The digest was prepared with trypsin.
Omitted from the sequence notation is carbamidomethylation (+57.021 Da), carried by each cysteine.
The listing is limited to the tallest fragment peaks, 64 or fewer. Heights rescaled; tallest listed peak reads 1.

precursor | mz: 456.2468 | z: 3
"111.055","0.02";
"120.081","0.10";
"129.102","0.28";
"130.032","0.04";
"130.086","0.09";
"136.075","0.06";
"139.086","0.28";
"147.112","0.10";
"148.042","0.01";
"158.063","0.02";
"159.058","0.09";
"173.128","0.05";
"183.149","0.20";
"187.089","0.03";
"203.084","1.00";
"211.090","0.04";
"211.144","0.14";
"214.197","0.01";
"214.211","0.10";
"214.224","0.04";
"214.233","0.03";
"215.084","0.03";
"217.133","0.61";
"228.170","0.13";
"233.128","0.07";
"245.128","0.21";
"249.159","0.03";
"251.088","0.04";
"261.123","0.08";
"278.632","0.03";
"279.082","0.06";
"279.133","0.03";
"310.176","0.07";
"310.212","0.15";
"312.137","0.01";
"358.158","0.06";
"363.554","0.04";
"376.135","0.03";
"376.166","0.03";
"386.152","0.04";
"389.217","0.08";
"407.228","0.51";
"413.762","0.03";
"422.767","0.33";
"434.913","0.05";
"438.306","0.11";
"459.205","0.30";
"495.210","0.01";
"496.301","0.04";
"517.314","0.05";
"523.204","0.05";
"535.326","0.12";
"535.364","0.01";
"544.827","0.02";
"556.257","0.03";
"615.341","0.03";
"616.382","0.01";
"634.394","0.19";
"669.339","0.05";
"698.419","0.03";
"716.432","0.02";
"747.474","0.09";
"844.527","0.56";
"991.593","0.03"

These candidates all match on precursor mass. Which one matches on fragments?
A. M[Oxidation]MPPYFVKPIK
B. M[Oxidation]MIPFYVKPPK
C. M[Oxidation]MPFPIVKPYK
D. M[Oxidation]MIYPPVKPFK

Result: C, M[Oxidation]MPFPIVKPYK. Matching b and y ions: 6 for A, 3 for B, 14 for C and 3 for D.

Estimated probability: 0.85
Other possibilities: MM[Oxidation]PFPIVKPYK, probability 0.15
Fragment annotation (first sequence):
147.112: y1+
310.176: y2+
407.228: y3+
535.326: y4+
634.394: y5+
747.474: y6+
844.527: y7+
422.767: y7++
991.593: y8+
496.301: y8++
544.827: y9++
363.554: y9+++
279.082: b2+
376.135: b3+
523.204: b4+
129.102: y1-H2O+
130.086: y1-NH3+
389.217: y3-H2O+
517.314: y4-H2O+
215.084: b2-CH4SO+
312.137: b3-CH4SO+
459.205: b4-CH4SO+
556.257: b5-CH4SO+
669.339: b6-CH4SO+
251.088: a2+
495.210: a4+
434.913: p-CH4SO+++
310.212: internal PIV
376.166: internal MPF
438.306: internal PIVK
698.419: internal PIVKPY
120.081: Imm-F
136.075: Imm-Y